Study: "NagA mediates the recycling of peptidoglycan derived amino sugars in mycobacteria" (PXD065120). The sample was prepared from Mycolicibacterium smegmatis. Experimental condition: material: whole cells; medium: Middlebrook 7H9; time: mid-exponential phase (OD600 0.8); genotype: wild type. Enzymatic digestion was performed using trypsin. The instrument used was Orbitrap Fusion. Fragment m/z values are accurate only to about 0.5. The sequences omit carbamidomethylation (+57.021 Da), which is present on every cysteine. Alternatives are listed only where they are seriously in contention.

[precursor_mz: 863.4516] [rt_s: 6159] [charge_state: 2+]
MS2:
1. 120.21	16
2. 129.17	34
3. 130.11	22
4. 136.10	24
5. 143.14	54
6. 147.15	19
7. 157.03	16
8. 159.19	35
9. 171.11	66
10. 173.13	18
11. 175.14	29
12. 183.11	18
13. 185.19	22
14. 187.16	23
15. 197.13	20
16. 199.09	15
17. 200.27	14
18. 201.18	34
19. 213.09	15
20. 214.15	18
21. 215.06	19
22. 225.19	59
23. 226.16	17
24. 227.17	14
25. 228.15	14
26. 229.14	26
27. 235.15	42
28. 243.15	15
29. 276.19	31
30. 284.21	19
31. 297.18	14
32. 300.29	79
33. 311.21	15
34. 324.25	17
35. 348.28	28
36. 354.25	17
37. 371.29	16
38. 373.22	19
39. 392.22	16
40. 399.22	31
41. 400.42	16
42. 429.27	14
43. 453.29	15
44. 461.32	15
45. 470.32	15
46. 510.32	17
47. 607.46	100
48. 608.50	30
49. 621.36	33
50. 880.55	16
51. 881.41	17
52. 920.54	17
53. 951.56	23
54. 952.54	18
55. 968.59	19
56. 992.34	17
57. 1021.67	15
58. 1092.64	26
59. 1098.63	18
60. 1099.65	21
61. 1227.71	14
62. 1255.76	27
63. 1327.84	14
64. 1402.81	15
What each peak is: 120.21 [immonium F], 136.10 [immonium Y], 175.14 [y(1)+], 197.13 [a(2)+], 214.15 [y(2)-H2O+], 215.06 [y(2)-NH3+], 225.19 [b(2)+], 324.25 [b(3)+], 453.29 [b(4)-H2O+], 621.36 [y(5)+], 920.54 [y(8)+], 1021.67 [y(9)+], 1092.64 [y(10)+], 1255.76 [y(11)+], 1402.81 [y(12)+]
Assignment: HSVFYATALDYLLGR
P(correct): 99%
Mods: none; Formula: C81H120N20O22; Theoretical neutral mass: 1724.8886 Da; Precursor error: +0.0 ppm; Explained intensity: 23%; Protein match: Isochorismatase hydrolase (MSMEI_4501, I7FHV7); Protein positions: 96-110; Species: Mycolicibacterium smegmatis; Order not fixed by the main ion series: H1-S2, A8-D10, Y11-G14